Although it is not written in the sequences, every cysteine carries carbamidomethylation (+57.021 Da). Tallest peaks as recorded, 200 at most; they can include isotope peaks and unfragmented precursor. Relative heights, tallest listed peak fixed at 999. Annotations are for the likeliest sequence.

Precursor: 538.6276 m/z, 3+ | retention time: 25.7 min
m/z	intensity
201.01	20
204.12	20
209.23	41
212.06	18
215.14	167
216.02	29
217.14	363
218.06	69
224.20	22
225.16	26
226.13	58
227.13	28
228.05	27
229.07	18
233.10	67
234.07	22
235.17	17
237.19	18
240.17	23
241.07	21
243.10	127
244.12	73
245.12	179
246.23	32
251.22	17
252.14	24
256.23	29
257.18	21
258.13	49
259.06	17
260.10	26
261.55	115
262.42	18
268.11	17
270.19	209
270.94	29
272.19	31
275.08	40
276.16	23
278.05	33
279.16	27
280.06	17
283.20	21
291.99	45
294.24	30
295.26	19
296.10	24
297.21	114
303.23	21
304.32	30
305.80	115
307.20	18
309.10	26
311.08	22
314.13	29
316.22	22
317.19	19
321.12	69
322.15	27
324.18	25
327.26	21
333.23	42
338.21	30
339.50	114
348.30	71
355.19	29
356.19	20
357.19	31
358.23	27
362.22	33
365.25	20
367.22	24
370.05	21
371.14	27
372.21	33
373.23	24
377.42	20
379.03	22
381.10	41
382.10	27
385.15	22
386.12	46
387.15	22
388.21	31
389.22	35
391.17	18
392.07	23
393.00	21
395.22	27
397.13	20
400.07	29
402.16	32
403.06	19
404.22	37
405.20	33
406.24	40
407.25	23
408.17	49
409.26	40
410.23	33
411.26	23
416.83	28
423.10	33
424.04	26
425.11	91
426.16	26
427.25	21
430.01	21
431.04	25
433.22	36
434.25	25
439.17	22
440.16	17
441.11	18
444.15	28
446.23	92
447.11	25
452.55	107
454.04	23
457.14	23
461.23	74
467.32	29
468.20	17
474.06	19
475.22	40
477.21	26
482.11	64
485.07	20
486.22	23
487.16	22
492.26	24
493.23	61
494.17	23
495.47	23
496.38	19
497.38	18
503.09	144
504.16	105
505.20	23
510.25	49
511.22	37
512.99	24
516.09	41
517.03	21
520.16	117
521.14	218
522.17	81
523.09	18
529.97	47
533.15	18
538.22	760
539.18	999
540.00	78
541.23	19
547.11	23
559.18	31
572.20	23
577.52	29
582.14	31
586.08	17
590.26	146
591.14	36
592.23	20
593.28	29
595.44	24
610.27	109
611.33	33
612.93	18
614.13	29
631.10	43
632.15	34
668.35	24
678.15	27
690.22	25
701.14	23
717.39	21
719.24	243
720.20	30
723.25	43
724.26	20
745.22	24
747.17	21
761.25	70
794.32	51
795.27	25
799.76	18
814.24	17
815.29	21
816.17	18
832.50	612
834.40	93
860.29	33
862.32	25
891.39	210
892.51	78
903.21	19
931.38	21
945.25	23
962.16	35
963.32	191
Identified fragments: 243.10 y2-NH3, 270.19 b5++, 305.80 b6++, 388.21 y3, 446.23 y7++, 503.09 y4 or y8++, 521.14 b5-H2O, 522.17 b5-H2O isotope, 610.27 b6, 611.33 b6 isotope, 794.32 y6, 795.27 y6 isotope, 891.39 y7, 892.51 y7 isotope
Putative peptide: KSSVHAIPYQDQLK
Confidence in the match: firm
Calculated monoisotopic mass: 1612.8573 Da | Share of listed intensity explained: 14% | Source protein: Uncharacterized protein YphF (yphF, P39911) | Position in protein: 26-39 | Neutral mass: 1612.861 Da | Order not shown by the fragments: K1-H5, Y9-D11, Q12-K14

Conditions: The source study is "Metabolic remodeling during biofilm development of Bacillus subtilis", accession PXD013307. Species sampled: Bacillus subtilis subsp. subtilis NCIB 3610 = ATCC 6051 = DSM 10. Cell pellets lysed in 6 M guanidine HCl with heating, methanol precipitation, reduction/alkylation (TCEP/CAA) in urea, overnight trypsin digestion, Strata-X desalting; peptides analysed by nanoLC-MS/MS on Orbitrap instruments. Sample details: strain: NCIB 3610; material: pellicle biofilm cells; time: 32 h. The peptides result from digestion with trypsin. Dissociation method: HCD. Fragment tolerance: 0.5 m/z.